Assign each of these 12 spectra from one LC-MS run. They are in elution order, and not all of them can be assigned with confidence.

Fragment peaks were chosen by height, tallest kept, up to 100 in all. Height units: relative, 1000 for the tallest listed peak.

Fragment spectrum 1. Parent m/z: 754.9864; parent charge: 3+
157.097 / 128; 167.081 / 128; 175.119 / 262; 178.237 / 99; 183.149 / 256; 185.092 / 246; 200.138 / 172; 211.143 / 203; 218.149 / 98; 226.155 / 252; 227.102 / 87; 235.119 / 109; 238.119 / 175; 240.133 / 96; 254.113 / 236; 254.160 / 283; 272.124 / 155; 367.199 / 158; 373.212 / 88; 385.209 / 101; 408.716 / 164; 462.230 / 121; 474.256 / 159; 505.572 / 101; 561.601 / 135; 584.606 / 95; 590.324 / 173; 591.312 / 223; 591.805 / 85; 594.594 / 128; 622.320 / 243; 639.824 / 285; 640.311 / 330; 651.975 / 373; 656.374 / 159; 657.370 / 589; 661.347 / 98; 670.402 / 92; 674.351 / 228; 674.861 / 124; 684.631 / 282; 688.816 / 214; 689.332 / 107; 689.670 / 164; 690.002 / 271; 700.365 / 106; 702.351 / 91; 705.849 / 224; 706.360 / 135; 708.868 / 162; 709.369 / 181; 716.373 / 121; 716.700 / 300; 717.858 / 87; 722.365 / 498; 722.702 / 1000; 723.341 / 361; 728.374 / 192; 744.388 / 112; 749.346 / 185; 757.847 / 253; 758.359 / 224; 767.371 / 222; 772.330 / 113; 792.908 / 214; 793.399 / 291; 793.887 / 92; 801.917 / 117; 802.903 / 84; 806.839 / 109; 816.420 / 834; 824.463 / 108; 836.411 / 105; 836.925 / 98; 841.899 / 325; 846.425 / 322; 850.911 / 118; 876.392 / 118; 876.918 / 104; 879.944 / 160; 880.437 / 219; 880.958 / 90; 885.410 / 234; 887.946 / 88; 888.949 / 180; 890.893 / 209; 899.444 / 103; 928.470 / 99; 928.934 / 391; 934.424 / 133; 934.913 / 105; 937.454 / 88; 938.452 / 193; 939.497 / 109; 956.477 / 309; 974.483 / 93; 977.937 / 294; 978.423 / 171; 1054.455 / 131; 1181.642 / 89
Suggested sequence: LPSSPAS[Phospho]PS[Phospho]PKGT[Phospho]PEKASER
ID confidence: 0.98
Matched peaks: 816.420 [y7], 723.341 [y13-98(2+)], 640.311 [y11(2+)], 956.477 [y9-98], 175.119 [y1], 183.149 [a2], 622.320 [b7-98], 254.113 [internal PSS-18], 591.312 [y11-98(2+)], 890.893 [y16-98(2+)], 211.143 [b2], 590.324 [y5], 408.716 [y7(2+)], 367.199 [b4-18], 272.124 [internal PSS], 1054.455 [y9], 462.230 [y4], 772.330 [y13(2+)], 806.839 [y14-98(2+)], 385.209 [b4]

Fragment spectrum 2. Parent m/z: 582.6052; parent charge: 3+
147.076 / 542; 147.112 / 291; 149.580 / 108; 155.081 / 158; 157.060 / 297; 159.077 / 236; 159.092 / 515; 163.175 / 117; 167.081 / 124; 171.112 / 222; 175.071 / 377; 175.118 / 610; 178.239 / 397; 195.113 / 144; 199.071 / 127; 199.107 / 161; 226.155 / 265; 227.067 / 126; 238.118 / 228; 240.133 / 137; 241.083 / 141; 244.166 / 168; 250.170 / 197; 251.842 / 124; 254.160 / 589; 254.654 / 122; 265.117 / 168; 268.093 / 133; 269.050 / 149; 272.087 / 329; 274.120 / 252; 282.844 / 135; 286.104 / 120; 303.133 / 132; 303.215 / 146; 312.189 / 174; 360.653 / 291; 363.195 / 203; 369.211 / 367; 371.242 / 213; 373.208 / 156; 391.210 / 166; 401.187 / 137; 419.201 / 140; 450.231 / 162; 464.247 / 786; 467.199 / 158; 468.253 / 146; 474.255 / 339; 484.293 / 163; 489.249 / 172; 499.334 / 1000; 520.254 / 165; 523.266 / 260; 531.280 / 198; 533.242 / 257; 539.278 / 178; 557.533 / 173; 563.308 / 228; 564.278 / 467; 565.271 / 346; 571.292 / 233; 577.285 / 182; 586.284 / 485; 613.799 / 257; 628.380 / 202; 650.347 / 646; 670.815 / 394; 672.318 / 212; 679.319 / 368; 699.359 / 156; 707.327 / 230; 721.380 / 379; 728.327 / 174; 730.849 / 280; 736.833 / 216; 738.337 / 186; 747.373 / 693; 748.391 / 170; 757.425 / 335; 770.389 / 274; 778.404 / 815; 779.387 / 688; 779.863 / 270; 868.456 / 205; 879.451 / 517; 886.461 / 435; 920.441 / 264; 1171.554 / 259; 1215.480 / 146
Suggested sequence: TS[Phospho]PTVATQTGASVTSTR picked at isotope +1
ID confidence: 0.65
Also possible: T[Phospho]SPTVATQTGASVTSTR picked at isotope +1 - 0.10; TSPT[Phospho]VATQTGASVTSTR picked at isotope +1 - 0.10; T[Phospho]SPTVATQ[Deamidated]TGASVTSTR - 0.05
Matched peaks (best match): 778.404 [y8], 464.247 [y4], 650.347 [y6], 175.118 [y1], 879.451 [y9], 721.380 [y7], 563.308 [y5], 363.195 [y3], 539.278 [b6-98], 269.050 [b2], 468.253 [b5-98]

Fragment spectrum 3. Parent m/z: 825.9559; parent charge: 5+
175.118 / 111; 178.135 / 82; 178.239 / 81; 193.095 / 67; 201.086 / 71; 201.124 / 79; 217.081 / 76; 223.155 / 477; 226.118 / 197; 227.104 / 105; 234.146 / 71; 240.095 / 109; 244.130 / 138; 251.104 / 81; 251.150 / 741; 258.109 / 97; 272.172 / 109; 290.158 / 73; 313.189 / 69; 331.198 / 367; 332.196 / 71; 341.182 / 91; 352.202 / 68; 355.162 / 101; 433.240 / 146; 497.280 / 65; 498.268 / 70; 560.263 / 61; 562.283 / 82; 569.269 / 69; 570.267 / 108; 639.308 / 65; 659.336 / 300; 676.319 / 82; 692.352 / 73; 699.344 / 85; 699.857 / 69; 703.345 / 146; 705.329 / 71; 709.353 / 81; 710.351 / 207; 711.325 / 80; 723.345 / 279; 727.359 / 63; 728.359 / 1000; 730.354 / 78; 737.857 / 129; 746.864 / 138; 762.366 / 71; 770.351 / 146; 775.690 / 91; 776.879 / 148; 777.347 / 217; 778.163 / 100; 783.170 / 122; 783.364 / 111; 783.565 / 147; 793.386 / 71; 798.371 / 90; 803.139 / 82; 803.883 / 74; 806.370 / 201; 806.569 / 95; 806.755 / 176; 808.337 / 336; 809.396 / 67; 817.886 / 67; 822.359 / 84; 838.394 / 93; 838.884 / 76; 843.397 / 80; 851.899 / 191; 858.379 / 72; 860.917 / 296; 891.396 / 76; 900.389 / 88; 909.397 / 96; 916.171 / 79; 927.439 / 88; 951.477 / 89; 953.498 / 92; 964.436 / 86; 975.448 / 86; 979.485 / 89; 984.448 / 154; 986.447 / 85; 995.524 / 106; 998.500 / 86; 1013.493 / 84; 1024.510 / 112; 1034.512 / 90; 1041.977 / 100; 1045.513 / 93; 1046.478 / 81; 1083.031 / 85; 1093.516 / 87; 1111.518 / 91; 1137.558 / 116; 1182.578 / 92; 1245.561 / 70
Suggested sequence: HLTQQDTRPAEQSLDMDDKDYSEADGLS[Phospho]ERTT[Phospho]PSK picked at isotope +1
ID confidence: 0.35
Also possible: HLTQQDTRPAEQSLDMDDKDYSEADGLS[Phospho]ERT[Phospho]TPSK picked at isotope +1 - 0.15; HLTQQDTRPAEQSLDMDDKDYSEADGLSERT[Phospho]T[Phospho]PSK picked at isotope +1 - 0.15; HLTQQDTRPAEQSLDMDDKDYS[Phospho]EADGLSERTT[Phospho]PSK picked at isotope +1 - 0.05
Matched peaks (best match): 251.150 [b2], 223.155 [a2], 331.198 [y3], 860.917 [b15(2+)], 723.345 [b6], 806.370 [b7-18], 851.899 [b15-18(2+)], 703.345 [b12(2+)], 770.351 [y14-98(2+)], 746.864 [b13(2+)], 737.857 [b13-18(2+)], 909.397 [y16-98(2+)], 775.690 [b20(3+)], 975.448 [b17-17(2+)], 822.359 [precursor-17(5+)], 705.329 [b6-18], 234.146 [y2], 313.189 [y3-18], 569.269 [y10-98(2+)], 352.202 [b3], 639.308 [b11(2+)]

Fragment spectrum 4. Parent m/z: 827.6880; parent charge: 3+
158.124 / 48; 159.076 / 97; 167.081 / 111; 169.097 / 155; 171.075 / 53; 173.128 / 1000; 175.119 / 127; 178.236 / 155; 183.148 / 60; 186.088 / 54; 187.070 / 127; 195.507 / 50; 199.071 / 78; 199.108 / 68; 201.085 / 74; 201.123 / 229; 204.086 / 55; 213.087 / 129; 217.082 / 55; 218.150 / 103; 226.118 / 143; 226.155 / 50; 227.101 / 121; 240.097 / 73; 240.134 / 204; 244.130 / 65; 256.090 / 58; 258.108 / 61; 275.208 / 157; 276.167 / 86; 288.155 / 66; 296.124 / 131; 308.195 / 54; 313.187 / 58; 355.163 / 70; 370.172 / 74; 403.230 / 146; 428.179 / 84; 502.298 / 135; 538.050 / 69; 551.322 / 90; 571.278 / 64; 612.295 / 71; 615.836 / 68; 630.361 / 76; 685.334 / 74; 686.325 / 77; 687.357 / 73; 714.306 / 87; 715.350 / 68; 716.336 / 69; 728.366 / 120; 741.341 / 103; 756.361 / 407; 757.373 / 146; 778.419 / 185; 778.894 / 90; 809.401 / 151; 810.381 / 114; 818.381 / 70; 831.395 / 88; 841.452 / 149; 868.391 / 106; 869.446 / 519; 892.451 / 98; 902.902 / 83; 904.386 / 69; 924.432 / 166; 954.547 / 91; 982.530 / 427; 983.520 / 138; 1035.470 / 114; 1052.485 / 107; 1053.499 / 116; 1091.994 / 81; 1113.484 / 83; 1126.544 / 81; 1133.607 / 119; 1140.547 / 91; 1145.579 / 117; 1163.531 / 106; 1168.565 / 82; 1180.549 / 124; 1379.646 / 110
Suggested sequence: SLSSGFS[Phospho]PEEAQQQDEEFEKK picked at isotope +1
ID confidence: 0.70
Also possible: SLSS[Phospho]GFSPEEAQQQDEEFEKK picked at isotope +1 - 0.15
Matched peaks (best match): 173.128 [a2], 201.123 [b2], 924.432 [y7], 275.208 [y2], 809.401 [y6], 1180.549 [y9], 1035.470 [y8-17], 1379.646 [y11], 1052.485 [y8], 1163.531 [y9-17], 551.322 [y4], 276.167 [y4(2+)], 288.155 [b3]

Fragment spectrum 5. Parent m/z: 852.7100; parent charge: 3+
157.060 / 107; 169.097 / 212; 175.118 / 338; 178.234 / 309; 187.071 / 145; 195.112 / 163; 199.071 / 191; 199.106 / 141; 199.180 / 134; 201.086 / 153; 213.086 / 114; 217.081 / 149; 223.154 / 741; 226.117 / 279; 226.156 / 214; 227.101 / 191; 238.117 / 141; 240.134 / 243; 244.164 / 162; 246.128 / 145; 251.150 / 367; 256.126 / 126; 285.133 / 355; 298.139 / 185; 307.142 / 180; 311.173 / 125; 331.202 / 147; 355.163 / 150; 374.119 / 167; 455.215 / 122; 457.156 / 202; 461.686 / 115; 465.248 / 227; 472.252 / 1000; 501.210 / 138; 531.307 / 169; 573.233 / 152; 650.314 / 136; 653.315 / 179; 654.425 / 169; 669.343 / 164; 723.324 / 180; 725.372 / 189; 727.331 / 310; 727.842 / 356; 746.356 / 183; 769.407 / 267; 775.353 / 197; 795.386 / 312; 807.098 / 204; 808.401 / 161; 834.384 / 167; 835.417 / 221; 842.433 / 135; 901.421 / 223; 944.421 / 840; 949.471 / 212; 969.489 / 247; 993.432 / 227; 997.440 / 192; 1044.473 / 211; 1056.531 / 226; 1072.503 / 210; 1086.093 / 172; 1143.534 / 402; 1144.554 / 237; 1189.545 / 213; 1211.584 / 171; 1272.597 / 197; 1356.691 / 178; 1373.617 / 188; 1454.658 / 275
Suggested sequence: FHDTSS[Phospho]PLM[Oxidation]ATQSSAETHWAVR picked at isotope +1
ID confidence: 0.45
Also possible: FHDTS[Phospho]SPLM[Oxidation]ATQSSAETHWAVR picked at isotope +1 - 0.20; FHDTSSPLM[Oxidation]AT[Phospho]QSSAETHWAVR picked at isotope +1 - 0.10; FHDTS[Phospho]SPLM[Oxidation]ATQ[Deamidated]SSAETHWAVR - 0.10
Matched peaks (best match): 1143.534 [y10], 285.133 [b2], 175.118 [y1], 769.407 [y6], 969.489 [y8], 1056.531 [y9], 531.307 [y4], 501.210 [b4]

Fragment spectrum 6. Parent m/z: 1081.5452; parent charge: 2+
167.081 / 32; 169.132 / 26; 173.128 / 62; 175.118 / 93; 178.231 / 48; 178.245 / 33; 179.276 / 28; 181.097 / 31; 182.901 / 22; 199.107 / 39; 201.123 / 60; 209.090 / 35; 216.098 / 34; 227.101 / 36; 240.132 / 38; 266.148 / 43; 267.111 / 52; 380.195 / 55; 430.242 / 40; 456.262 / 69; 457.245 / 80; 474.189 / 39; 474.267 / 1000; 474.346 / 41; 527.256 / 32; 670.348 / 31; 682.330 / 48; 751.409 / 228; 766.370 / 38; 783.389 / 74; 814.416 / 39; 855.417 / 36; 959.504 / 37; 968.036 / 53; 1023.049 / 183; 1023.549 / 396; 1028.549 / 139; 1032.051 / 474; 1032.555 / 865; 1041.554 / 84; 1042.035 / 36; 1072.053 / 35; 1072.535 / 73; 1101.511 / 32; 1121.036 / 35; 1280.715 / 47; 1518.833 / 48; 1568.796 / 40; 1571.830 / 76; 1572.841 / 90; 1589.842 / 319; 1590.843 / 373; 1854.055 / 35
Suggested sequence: EHLLS[Phospho]PPRSPALPPDPTTR picked at isotope +1
ID confidence: 0.85
Also possible: EHLLSPPRS[Phospho]PALPPDPTTR picked at isotope +1 - 0.05
Matched peaks (best match): 474.267 [y4], 1032.555 [precursor-98(2+) isotope], 1032.051 [precursor-98(2+)], 1590.843 [b15-98 isotope], 1589.842 [b15-98], 751.409 [y14(2+)], 175.118 [y1], 457.245 [y4-17], 783.389 [y7], 1072.535 [precursor-17(2+)], 456.262 [y4-18], 380.195 [b3], 267.111 [b2], 1280.715 [b12-98], 199.107 [internal PT], 766.370 [y7-17], 1072.053 [precursor-18(2+)], 181.097 [internal PT-18]

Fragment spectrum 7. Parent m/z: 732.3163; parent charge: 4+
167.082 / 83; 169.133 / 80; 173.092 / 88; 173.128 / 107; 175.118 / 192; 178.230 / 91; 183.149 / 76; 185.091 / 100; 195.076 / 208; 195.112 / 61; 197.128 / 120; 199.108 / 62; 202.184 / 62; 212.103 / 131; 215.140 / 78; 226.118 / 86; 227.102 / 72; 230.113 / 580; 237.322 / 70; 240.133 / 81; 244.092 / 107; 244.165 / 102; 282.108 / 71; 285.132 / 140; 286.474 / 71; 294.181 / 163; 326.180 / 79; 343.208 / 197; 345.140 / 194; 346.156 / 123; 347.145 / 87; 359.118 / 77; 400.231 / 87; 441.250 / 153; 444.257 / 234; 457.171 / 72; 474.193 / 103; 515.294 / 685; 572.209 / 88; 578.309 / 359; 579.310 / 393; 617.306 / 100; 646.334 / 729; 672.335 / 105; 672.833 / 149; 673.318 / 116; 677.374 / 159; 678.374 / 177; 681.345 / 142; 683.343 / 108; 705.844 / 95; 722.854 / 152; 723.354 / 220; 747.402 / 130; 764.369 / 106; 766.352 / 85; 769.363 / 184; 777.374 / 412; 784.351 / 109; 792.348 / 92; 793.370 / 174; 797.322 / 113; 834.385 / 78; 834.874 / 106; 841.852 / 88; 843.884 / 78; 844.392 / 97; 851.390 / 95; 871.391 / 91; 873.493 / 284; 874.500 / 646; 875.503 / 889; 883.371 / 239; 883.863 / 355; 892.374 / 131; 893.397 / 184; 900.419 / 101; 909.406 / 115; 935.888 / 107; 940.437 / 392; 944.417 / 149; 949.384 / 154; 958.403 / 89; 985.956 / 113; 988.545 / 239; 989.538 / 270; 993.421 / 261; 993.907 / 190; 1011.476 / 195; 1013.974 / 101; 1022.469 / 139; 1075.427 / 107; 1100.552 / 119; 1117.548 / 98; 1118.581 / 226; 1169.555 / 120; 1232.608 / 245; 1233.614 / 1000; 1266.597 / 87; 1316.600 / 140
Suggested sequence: AHHPLSGS[Phospho]PEENSSTATMAYMMATPAR picked at isotope +1
ID confidence: 0.65
Also possible: AHHPLS[Phospho]GSPEENSSTATMAYMMATPAR picked at isotope +1 - 0.15
Matched peaks (best match): 646.334 [y6], 515.294 [y5], 777.374 [y7], 940.437 [y8], 883.863 [b17-17(2+)], 993.421 [b19(2+)], 883.371 [b17-18(2+)], 444.257 [y4], 343.208 [y3], 1011.476 [y9], 175.118 [y1], 769.363 [b8-98], 949.384 [b18-17(2+)], 944.417 [b19-98(2+)], 892.374 [b17(2+)], 797.322 [b15-18(2+)], 1075.427 [b10-18], 841.852 [b16(2+)], 326.180 [y3-17]

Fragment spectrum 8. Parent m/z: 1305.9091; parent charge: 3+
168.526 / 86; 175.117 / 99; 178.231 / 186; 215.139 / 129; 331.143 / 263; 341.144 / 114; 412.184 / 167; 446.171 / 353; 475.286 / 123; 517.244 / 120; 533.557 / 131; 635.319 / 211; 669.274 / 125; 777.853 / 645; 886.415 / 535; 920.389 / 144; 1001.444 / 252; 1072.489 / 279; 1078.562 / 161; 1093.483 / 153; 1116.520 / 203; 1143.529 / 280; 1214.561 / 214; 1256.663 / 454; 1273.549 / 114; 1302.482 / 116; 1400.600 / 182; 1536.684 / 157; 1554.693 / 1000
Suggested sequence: ELSSGQDVAHS[Phospho]PQESALC[Carbamidomethyl]GLDVPGGEAAADGGHC[Carbamidomethyl]LSQK picked at isotope +1
ID confidence: 0.40
Also possible: ELSS[Phospho]GQDVAHSPQESALC[Carbamidomethyl]GLDVPGGEAAADGGHC[Carbamidomethyl]LSQK picked at isotope +1 - 0.20; ELS[Phospho]SGQDVAHSPQESALC[Carbamidomethyl]GLDVPGGEAAADGGHC[Carbamidomethyl]LSQK picked at isotope +1 - 0.15; ELSSGQDVAHSPQES[Phospho]ALC[Carbamidomethyl]GLDVPGGEAAADGGHC[Carbamidomethyl]LSQK picked at isotope +1 - 0.10
Matched peaks (best match): 1554.693 [y16], 777.853 [y16(2+)], 886.415 [y8], 446.171 [internal C[Carbamidomethyl]GLD], 1143.529 [y11], 1072.489 [y10], 331.143 [internal LC[Carbamidomethyl]G], 1001.444 [y9], 1214.561 [y12], 635.319 [y5], 1400.600 [y14], 412.184 [internal PGGEA], 1536.684 [y16-18], 1093.483 [b11-98], 215.139 [a2], 475.286 [y4], 341.144 [internal PGGE]

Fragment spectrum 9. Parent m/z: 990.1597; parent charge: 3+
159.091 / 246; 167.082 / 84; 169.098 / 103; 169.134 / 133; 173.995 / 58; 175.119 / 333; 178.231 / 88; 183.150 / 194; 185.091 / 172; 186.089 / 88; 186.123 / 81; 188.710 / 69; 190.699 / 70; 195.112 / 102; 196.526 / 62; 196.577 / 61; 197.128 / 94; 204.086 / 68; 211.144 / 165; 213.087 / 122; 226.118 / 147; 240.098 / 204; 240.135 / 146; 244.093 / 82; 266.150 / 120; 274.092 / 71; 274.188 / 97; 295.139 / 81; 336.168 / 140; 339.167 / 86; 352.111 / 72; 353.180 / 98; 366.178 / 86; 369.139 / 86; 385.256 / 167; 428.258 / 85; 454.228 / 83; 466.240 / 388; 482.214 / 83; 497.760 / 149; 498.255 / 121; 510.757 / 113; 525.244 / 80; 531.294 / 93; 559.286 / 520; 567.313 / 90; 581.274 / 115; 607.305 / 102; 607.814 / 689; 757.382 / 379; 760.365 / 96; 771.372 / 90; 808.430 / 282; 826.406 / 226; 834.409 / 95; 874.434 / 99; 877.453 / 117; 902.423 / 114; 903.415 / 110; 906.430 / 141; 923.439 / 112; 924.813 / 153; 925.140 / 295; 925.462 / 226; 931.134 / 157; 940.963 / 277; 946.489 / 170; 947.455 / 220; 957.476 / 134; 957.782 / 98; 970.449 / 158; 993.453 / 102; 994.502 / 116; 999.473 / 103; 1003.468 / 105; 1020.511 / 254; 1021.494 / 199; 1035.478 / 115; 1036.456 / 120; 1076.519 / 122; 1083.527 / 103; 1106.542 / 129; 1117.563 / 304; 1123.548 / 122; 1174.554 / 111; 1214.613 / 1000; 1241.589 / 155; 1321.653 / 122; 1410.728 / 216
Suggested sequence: LPPASTPTSPSSPGLS[Phospho]PVPPPDKVDGFSR picked at isotope +1
ID confidence: 0.75
Also possible: LPPASTPTSPSS[Phospho]PGLSPVPPPDKVDGFSR picked at isotope +1 - 0.05; LPPASTPTS[Phospho]PSSPGLSPVPPPDKVDGFSR picked at isotope +1 - 0.05
Matched peaks (best match): 1214.613 [y11], 607.814 [y11(2+)], 559.286 [y10(2+)], 466.240 [y4], 175.119 [y1], 1117.563 [y10], 808.430 [y7], 1020.511 [y9], 1410.728 [y13], 183.150 [a2], 211.144 [b2], 906.430 [y8-17], 1123.548 [b12], 266.150 [internal PPA], 581.274 [y5], 510.757 [y9(2+)], 874.434 [y16(2+)], 353.180 [internal PPAS], 567.313 [b6], 454.228 [internal PPAST]

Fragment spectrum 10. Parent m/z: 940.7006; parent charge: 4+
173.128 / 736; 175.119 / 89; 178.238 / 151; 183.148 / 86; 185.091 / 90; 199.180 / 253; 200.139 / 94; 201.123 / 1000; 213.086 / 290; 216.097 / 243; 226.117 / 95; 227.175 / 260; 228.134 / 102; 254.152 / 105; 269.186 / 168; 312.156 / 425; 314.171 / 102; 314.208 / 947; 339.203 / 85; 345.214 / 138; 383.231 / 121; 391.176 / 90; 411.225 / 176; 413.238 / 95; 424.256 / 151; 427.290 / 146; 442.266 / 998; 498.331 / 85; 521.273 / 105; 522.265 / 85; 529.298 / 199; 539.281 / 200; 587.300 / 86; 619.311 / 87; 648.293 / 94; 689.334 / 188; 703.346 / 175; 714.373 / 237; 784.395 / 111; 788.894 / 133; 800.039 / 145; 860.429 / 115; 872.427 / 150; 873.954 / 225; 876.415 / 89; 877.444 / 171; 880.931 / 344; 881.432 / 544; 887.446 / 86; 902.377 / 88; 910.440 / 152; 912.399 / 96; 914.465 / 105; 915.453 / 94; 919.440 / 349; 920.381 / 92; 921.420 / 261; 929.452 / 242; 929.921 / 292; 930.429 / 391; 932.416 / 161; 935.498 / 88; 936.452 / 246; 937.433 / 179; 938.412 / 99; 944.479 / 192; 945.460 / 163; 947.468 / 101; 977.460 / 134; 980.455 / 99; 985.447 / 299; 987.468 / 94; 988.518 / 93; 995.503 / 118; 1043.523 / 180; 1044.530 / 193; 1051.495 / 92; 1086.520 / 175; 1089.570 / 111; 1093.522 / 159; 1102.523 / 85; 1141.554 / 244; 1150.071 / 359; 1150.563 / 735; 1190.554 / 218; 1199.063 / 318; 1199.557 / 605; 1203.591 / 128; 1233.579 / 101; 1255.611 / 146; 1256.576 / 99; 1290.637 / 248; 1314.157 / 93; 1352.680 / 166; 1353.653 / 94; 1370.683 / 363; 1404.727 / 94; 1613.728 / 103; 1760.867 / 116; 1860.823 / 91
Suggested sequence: SLLLADSN[Deamidated]GYTNLPDVVQPS[Phospho]HSPTENSKGQSPPTK
ID confidence: 0.75
Also possible: SLLLADSNGYTNLPDVVQPSHS[Phospho]PTENSKGQSPPTK picked at isotope +1 - 0.10
Matched peaks (best match): 201.123 [b2], 442.266 [y4], 314.208 [b3], 173.128 [a2], 1150.563 [y22-98(2+) isotope], 1199.557 [y22(2+) isotope], 881.432 [y17-98(2+) isotope], 312.156 [internal PDV], 930.429 [y17(2+) isotope], 1370.683 [y13], 1150.071 [y22-98(2+)], 880.931 [y17-98(2+)], 1199.063 [y22(2+)], 985.447 [y18-17(2+)], 929.921 [y17(2+)], 213.086 [internal PD], 921.420 [y17-17(2+)], 227.175 [internal LL], 199.180 [internal LL-28], 936.452 [precursor-17(4+)], 216.097 [internal TN], 714.373 [y7], 1190.554 [y22-17(2+)], 539.281 [internal PDVVQ], 529.298 [y5], 411.225 [internal PDVV], 1352.680 [y13-18], 424.256 [y4-18], 872.427 [b9], 427.290 [b4], 1255.611 [y23(2+)], 345.214 [y3], 788.894 [y15-18(2+)], 1760.867 [y17-98], 228.134 [internal NL], 314.171 [internal DVV], 1233.579 [b12-17], 413.238 [internal LLAD], 226.117 [internal QP], 200.139 [internal NL-28], 1353.653 [y13-17], 1314.157 [y25-98(2+)], 185.091 [internal SP], 498.331 [b5]

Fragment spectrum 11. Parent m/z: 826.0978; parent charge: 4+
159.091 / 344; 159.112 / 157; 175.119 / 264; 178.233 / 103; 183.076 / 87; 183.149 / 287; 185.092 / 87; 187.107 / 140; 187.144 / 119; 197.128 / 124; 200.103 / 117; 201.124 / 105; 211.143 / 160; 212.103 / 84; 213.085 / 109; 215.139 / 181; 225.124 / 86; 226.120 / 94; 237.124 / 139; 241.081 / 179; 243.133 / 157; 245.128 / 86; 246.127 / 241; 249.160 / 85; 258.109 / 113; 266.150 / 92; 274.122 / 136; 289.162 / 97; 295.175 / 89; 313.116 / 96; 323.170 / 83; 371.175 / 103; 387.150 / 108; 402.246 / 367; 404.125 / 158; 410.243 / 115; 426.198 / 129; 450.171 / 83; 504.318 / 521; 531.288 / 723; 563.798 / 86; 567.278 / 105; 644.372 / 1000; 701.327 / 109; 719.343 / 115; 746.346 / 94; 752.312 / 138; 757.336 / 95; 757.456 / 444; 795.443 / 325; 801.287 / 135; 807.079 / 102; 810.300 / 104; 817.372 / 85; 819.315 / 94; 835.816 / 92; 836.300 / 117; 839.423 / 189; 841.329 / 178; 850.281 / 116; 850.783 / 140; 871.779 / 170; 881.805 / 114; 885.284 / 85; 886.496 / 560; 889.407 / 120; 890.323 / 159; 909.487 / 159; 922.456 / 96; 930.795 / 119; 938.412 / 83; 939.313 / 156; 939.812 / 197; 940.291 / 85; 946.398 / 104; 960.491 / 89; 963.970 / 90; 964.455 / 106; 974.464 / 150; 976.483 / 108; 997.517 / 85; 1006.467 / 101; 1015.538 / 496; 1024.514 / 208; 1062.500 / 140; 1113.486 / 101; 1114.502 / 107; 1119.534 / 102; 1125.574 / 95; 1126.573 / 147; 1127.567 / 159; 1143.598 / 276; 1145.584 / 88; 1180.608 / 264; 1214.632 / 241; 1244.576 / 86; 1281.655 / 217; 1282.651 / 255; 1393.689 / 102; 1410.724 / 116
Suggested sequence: SVVNS[Phospho]PHHS[Phospho]TQS[Phospho]DTC[Carbamidomethyl]PLAQEEILEINR
ID confidence: 0.30
Also possible: SVVNS[Phospho]PHHS[Phospho]T[Phospho]QSDTC[Carbamidomethyl]PLAQEEILEINR - 0.20; SVVNS[Phospho]PHHST[Phospho]QS[Phospho]DTC[Carbamidomethyl]PLAQEEILEINR - 0.15; SVVNS[Phospho]PHHSTQS[Phospho]DT[Phospho]C[Carbamidomethyl]PLAQEEILEINR - 0.05
Matched peaks (best match): 644.372 [y5], 531.288 [y4], 886.496 [y7], 1015.538 [y8], 757.456 [y6], 402.246 [y3], 1143.598 [y9], 175.119 [y1], 1214.632 [y10], 159.112 [a2], 1126.573 [y9-17], 850.783 [b14-18(2+) isotope], 187.107 [b2], 930.795 [b15-17(2+)], 850.281 [b14-18(2+)], 410.243 [internal PLAQ], 387.150 [internal QEE], 810.300 [b14-98(2+)], 371.175 [internal C[Carbamidomethyl]PL], 289.162 [y2], 266.150 [y4(2+)]

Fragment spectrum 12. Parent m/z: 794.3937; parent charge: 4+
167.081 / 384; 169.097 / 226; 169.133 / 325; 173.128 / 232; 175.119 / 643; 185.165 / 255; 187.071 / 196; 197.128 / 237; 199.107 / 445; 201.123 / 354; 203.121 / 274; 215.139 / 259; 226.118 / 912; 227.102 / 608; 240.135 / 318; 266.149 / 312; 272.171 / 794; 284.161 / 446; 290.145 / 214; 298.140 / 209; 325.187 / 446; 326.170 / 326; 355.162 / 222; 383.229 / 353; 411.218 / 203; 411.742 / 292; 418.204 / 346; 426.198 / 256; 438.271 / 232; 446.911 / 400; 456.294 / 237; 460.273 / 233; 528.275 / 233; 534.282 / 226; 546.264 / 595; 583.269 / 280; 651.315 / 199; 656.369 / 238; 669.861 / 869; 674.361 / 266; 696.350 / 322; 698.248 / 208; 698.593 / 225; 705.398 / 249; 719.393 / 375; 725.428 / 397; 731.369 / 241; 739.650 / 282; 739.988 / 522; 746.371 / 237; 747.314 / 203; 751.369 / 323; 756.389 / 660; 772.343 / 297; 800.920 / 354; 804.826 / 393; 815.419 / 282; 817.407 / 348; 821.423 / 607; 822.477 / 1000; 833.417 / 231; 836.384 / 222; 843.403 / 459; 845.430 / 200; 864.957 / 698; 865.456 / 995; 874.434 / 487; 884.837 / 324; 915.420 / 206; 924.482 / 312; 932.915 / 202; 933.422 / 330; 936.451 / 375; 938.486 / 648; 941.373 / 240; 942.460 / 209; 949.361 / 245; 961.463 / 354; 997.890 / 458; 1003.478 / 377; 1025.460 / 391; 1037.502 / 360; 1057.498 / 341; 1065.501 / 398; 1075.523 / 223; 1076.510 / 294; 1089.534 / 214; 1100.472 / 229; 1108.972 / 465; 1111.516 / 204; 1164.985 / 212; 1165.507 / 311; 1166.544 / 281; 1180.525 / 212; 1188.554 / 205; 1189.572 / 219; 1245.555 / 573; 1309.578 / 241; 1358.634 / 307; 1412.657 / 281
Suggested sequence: LSGINEIPRPFS[Phospho]PPVTSNTS[Phospho]PPPTAPLAR picked at isotope +1
ID confidence: 0.40
Also possible: LSGINEIPRPFS[Phospho]PPVTSNT[Phospho]SPPPTAPLAR picked at isotope +1 - 0.10; LSGINEIPRPFS[Phospho]PPVTS[Phospho]NTSPPPTAPLAR picked at isotope +1 - 0.10; LSGINEIPRPFS[Phospho]PPVT[Phospho]SNTSPPPTAPLAR picked at isotope +1 - 0.05
Matched peaks (best match): 822.477 [y8], 175.119 [y1], 843.403 [y16(2+)], 725.428 [y7], 201.123 [b2], 696.350 [b12(2+)], 240.135 [b3-18], 411.742 [y8(2+)], 1166.544 [y21-18(2+)], 456.294 [y4], 460.273 [y9(2+)], 173.128 [a2], 651.315 [y12(2+)]

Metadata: organism=Mus musculus. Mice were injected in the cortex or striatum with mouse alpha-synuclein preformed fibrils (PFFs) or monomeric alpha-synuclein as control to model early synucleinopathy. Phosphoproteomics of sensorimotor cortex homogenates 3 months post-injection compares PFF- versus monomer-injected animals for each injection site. Peptides were generated by digestion with trypsin. Spectra were recorded on Orbitrap Fusion Lumos using HCD fragmentation.